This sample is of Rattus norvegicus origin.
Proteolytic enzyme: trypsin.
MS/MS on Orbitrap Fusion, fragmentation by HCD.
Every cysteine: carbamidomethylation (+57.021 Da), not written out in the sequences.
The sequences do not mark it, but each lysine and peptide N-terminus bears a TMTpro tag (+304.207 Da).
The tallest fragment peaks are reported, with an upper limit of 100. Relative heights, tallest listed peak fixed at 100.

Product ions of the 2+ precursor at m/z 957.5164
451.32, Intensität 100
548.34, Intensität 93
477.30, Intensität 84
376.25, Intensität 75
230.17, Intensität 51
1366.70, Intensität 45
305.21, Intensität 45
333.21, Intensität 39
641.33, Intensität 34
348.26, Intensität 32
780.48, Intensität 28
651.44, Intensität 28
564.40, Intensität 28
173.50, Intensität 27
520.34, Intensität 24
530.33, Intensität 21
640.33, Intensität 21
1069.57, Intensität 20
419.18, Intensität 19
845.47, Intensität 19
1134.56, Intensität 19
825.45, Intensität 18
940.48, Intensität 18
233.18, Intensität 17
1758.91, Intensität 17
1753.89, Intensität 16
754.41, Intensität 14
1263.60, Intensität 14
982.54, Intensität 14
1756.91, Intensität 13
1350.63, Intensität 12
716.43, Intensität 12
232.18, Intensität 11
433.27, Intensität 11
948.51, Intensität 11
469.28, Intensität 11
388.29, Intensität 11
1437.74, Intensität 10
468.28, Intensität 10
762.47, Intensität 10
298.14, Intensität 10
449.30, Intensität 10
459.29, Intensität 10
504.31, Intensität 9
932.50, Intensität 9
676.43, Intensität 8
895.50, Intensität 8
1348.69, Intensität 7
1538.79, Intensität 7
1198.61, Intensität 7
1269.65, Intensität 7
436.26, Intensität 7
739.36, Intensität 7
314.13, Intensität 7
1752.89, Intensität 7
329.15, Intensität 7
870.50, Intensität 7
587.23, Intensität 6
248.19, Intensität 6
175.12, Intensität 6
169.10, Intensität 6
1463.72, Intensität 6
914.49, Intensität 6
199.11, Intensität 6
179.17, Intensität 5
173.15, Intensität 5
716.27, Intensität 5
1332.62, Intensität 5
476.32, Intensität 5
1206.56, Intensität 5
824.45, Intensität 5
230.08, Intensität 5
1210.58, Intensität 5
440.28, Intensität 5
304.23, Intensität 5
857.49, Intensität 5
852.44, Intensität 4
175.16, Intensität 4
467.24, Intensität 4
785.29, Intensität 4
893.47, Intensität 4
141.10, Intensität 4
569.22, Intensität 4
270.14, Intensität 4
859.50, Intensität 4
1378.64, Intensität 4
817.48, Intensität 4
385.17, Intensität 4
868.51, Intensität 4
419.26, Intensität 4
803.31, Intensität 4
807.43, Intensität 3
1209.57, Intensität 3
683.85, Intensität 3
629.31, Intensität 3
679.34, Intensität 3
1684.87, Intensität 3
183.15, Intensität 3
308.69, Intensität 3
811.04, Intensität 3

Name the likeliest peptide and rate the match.
ATAPAESSDESIK
Probability: 0.99

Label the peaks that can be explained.
mz,ion
141.10,int AP-CO
169.10,int AP
270.14,int TAP
298.14,int PAE
305.21,tag ion
348.26,a1
376.25,b1
385.17,int PAES
449.30,a2
451.32,y1
459.29,b2-H2O
477.30,b2
520.34,a3
530.33,b3-H2O
548.34,b3
564.40,y2
587.23,int PAESSD
651.44,y3
683.85,y10²⁺
716.43,b5
762.47,y4-H2O
780.48,y4
817.48,a6
845.47,b6
895.50,y5
914.49,b7-H2O
932.50,b7
948.51,precursor-H2O²⁺
982.54,y6
1069.57,y7
1134.56,b9
1198.61,y8
1263.60,b10
1269.65,y9
1332.62,b11-H2O
1348.69,y10-H2O
1350.63,b11
1366.70,y10
1437.74,y11
1463.72,b12
1538.79,y12

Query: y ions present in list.
y1, y2, y3, y4, y5, y6, y7, y8, y9, y10, y11 and y12.

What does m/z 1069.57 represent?
m/z 1069.57 is due to y7, that is, the last 7 residues (SSDESIK), charge 1+.

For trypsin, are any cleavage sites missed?
Count: 0.

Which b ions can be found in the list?
b1, b2, b3, b5, b6, b7, b9, b10, b11 and b12.